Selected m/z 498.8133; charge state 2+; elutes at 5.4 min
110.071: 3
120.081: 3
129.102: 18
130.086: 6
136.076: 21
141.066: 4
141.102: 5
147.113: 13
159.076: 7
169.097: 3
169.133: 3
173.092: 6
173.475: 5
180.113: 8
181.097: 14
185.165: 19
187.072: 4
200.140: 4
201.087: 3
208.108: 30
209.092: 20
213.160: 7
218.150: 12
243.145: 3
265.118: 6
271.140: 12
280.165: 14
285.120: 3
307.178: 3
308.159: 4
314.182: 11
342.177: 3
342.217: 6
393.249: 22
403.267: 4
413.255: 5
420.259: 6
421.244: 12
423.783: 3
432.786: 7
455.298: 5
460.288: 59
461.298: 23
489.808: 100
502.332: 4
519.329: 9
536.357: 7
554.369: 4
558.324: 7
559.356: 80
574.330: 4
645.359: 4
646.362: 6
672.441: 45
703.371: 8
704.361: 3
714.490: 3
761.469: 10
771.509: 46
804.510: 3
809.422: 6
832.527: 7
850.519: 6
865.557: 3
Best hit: QPVIVK(+114.04)AK, 0.99
Molecular formula: C45H81N13O12; Monoisotopic mass: 995.6128 Da; Share of listed intensity explained: 67%; Bonds covered: 6 of 7; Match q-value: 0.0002; Protein match: Large ribosomal subunit protein uL15 (Rpl27a, P14115); Protein positions: 120-127; Observed mass: 995.612 Da; Stretches of unproven order: Q1-P2
Peak annotations:
110.071: 3 "unknown"
120.081: 3 "unknown"
129.102: 18 "y1-H2O"
130.086: 6 "y1-NH3"
136.076: 21 "unknown"
141.066: 4 "unknown"
141.102: 5 "unknown"
147.113: 13 "y1"
159.076: 7 "unknown"
169.097: 3 "unknown"
169.133: 3 "unknown"
173.092: 6 "unknown"
173.475: 5 "unknown"
180.113: 8 "unknown"
181.097: 14 "unknown"
185.165: 19 "int(VI-CO)"
187.072: 4 "unknown"
200.140: 4 "y2-H2O"
201.087: 3 "unknown"
208.108: 30 "b2-H2O"
209.092: 20 "b2-NH3"
213.160: 7 "int(VI)"
218.150: 12 "y2"
243.145: 3 "unknown"
265.118: 6 "unknown"
271.140: 12 "unknown"
280.165: 14 "unknown"
285.120: 3 "unknown"
307.178: 3 "b3-H2O"
308.159: 4 "b3-NH3"
314.182: 11 "int(K(+114.04)A)"
342.177: 3 "unknown"
342.217: 6 "unknown"
393.249: 22 "unknown"
403.267: 4 "unknown"
413.255: 5 "unknown"
420.259: 6 "b4-H2O"
421.244: 12 "b4-NH3"
423.783: 3 "unknown"
432.786: 7 "unknown"
455.298: 5 "int(IVK(+114.04))"
460.288: 59 "y3"
461.298: 23 "unknown"
489.808: 100 "prec-H2O^2"
502.332: 4 "unknown"
519.329: 9 "b5-H2O"
536.357: 7 "unknown"
554.369: 4 "int(VIVK(+114.04))"
558.324: 7 "unknown"
559.356: 80 "y4"
574.330: 4 "unknown"
645.359: 4 "unknown"
646.362: 6 "unknown"
672.441: 45 "y5"
703.371: 8 "unknown"
704.361: 3 "unknown"
714.490: 3 "unknown"
761.469: 10 "b6-H2O"
771.509: 46 "y6"
804.510: 3 "unknown"
809.422: 6 "unknown"
832.527: 7 "unknown"
850.519: 6 "b7"
865.557: 3 "unknown"

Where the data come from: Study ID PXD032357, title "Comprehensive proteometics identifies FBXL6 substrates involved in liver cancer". Sample from Mus musculus. Recorded for this sample: material: liver tissue; health: tumour-adjacent tissue. Cleavage enzyme: trypsin. Acquisition: HCD on Orbitrap Fusion.